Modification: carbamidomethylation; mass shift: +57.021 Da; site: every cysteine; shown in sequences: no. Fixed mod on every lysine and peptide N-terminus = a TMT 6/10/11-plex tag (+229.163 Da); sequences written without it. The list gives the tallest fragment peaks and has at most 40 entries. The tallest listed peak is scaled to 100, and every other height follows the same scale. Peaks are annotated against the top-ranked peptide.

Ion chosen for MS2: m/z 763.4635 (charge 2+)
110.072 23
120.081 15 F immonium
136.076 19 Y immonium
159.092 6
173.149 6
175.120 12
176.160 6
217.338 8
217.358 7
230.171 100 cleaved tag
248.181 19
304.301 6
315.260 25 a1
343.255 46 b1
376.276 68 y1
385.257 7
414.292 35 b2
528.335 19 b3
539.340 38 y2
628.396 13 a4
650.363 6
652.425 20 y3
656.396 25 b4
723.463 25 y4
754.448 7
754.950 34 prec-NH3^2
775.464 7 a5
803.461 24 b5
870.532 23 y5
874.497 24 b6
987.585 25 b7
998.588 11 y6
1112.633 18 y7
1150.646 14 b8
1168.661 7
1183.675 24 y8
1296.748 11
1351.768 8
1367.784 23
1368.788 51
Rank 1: LANQFALYK (prob. 99%)
Chemical formula: C67[13C]8H118N14[15N]2O17; Theoretical neutral mass: 1524.9070 Da; Mass error: +3.6 ppm; Intensity explained: 75%; Bonds covered: 8 of 8; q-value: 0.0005; Protein: Leucine-rich PPR motif-containing protein, mitochondrial (Lrpprc, Q5SGE0); Position in protein: 1242-1250; Taxon: Rattus norvegicus; Residues the ladder does not order: none

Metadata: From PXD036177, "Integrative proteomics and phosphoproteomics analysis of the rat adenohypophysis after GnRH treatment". Species of origin: Rattus norvegicus. Conditions of this sample: material: adenohypophysis; multiplexed conditions: negative control and GnRH (gonadorelin) treated. The digesting enzyme was trypsin. The fragmentation method was HCD, and the measurements were made on Q Exactive HF.